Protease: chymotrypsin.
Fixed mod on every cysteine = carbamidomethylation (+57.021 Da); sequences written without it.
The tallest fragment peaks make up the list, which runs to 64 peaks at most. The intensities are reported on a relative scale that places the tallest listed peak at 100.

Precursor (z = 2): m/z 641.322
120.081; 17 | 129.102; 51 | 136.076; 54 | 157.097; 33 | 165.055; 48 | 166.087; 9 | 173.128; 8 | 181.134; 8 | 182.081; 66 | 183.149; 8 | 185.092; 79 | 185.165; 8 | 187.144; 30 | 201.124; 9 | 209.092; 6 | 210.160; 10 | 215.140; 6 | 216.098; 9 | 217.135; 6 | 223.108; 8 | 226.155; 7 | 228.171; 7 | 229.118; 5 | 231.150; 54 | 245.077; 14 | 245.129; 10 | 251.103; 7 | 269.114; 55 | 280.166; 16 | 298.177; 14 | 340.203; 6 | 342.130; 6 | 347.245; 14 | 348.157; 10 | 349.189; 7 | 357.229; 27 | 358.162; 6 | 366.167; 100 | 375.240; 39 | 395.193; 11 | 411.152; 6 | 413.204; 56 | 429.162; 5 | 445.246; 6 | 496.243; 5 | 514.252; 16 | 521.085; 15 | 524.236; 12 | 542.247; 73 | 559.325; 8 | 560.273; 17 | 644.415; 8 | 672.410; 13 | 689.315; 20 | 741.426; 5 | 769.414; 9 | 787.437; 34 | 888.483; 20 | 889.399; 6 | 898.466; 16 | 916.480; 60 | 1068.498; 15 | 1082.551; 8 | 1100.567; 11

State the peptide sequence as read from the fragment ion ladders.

Precursor at m/z 641.322 and 2+, hence neutral mass 1280.629 Da.

y series, read from the C-terminus, starting from water plus a proton (19.018):
y1 182.081: +163.063 = Y
y2 269.114: +87.033 = S
y3 366.167: +97.053 = P
What remains between the final y ion and the whole peptide (MH+)? 915.47 = residues left unassigned

b series read N-terminus first; origin at a proton (1.007):
b2 228.171: +227.164 = a gap that could be K + V
b3 375.240: +147.069 = F
b5 559.325: +184.085 = a gap that could be P + S
b6 672.410: +113.085 = L/I
b7 787.437: +115.027 = D
b8 916.480: +129.043 = E
b10 1100.567: +184.087 = a gap that could be P + S
From the final b ion to the full peptide (MH+, water subtracted): 163.06 = Y

Sequence with mass gaps: [227.164 Da]F[184.085 Da]LDEPSY. I and L are not distinguished.

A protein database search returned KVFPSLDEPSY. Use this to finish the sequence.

227.164 = KV (calculated 227.163)
184.085 = PS (calculated 184.085)
Its calculated mass is 1280.629 Da, and the precursor gives 1280.629.

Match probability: 0.99
Assignments: immonium F at 120.08, immonium Y at 136.08, internal PS-CO at 157.10, internal SL-CO at 173.13, y1 at 182.08, internal PS at 185.09, internal SL at 201.12, b2-H2O at 210.16, internal FP-CO at 217.14, b2 at 228.17, internal LD at 229.12, internal DE at 245.08, internal FP at 245.13, y2-H2O at 251.10, y2 at 269.11, b5 2+ at 280.17, internal PSL at 298.18, internal DEP at 342.13, a3 at 347.25, y3-H2O at 348.16, b3-H2O at 357.23, internal LDE at 358.16, y3 at 366.17, b3 at 375.24, internal PSLD at 413.20, internal DEPS at 429.16, internal FPSL at 445.25, internal PSLDE at 542.25, b5 at 559.33, a6 at 644.42, b6 at 672.41, b7 at 787.44, a8 at 888.48, y8-H2O at 889.40, b8-H2O at 898.47, b8 at 916.48, b10-H2O at 1082.55, b10 at 1100.57